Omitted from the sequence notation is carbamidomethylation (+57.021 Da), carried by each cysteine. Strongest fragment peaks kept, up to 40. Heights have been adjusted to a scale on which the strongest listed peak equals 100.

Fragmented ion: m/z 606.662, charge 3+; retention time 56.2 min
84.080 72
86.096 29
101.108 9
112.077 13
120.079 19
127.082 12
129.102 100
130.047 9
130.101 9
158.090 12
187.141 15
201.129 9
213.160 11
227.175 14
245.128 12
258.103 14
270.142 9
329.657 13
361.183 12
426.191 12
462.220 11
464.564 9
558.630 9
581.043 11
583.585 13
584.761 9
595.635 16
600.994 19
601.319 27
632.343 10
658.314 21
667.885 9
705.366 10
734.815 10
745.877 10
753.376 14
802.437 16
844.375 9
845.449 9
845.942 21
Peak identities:
y3 361.183
y6 658.314
y6 2+ 329.657
y15 2+ 845.449
y1-NH3 158.090
a1 101.108
p-NH3 3+ 600.994
imm. K-NH3 84.080
imm. L/I 86.096
imm. F 120.079
Best candidate: KSLSINEFLKPAEGER
Assignment confidence: about even

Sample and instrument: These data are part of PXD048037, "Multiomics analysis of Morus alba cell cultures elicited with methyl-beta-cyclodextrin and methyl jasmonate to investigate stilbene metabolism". The biological source of the sample is Morus alba. Recorded for this sample: material: suspension culture cells; extract: total protein, phenol extraction, tryptic digest. Peptides were generated by digestion with trypsin. Data were collected with CID fragmentation on 6550 iFunnel Q-TOF LC/MS.